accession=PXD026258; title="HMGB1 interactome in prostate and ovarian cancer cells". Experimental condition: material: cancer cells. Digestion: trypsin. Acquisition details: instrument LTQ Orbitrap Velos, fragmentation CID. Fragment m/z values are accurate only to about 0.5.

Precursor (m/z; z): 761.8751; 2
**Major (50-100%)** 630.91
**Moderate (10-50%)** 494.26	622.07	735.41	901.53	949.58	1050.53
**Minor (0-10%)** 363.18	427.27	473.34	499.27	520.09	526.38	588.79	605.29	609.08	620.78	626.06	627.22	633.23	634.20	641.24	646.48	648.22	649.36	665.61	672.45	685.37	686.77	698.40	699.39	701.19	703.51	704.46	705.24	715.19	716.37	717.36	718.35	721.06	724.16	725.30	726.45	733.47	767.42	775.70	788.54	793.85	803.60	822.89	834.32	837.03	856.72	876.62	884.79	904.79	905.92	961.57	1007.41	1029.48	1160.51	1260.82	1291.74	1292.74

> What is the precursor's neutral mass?
Evaluating 2 × (m/z − 1.00728) gives 1521.736 Da.

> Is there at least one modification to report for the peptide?
The answer is no.

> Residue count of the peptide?
Peptide length = 13 residues.

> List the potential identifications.
1) DFPITDVLQMMGR	very strong, 99%

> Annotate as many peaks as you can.
ion	m/z
y3	363.18
b4	473.34
y4	494.26
y5-17	605.29
y5 or y11-18^2	622.07
y11^2	630.91
y6-18	717.36
y6	735.41
b7	788.54
y7	834.32
b8	901.53
y8	949.58
b9	1029.48
y9	1050.53
b10	1160.51
y11	1260.82
b11	1291.74
b11 iso1	1292.74

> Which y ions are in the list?
y3, y4, y6, y7, y8, y9 and y11.

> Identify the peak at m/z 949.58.
The peak at m/z 949.58 is y8: the last 8 residues (DVLQMMGR), charge 1+.